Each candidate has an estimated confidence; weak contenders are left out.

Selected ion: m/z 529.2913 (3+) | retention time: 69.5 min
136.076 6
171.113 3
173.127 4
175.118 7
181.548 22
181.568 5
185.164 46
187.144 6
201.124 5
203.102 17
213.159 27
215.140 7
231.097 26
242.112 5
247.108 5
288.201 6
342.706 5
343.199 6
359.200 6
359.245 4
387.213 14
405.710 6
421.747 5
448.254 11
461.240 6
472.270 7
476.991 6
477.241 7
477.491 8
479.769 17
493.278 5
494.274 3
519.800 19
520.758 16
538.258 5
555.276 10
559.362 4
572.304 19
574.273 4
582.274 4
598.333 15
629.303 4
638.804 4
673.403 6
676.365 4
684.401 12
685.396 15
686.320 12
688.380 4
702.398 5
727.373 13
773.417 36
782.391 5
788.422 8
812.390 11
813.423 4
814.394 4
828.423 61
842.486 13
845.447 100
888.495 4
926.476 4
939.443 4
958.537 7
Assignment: KVETNLQPEVPGFK, 0.90
Modifications: none
Elemental formula: C72H116N18O22
Theoretical neutral mass: 1584.8512 Da
Bonds covered: 5 of 13
Protein: Nucleolar protein 11 (Nol11, Q8BJW5)
Residues whose order the peaks leave open: K1-N5, E9-V10, P11-K14
Fragment ions:
y4 448.254
y6 676.365
y7 773.417
y7++ 387.213
b5 572.304
b6 685.396
b6++ 343.199
b5-NH3 555.276

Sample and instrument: The analysed material came from Mus musculus. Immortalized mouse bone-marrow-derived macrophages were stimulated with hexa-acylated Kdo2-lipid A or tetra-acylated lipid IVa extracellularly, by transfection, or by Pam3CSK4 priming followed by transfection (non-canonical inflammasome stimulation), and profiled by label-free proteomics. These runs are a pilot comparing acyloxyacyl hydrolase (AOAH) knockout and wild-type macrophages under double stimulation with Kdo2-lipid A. Recorded for this sample: strain: immortalized bone-marrow-derived macrophages (iBMDM); material: cells; genotype: wild type; treatment: Pam3CSK4 priming then transfected Kdo2-lipid A (double stimulation); time: 6 h priming then 24 h transfection. Peptides were generated by digestion with trypsin. How were the spectra acquired? On LTQ Orbitrap Elite, using HCD.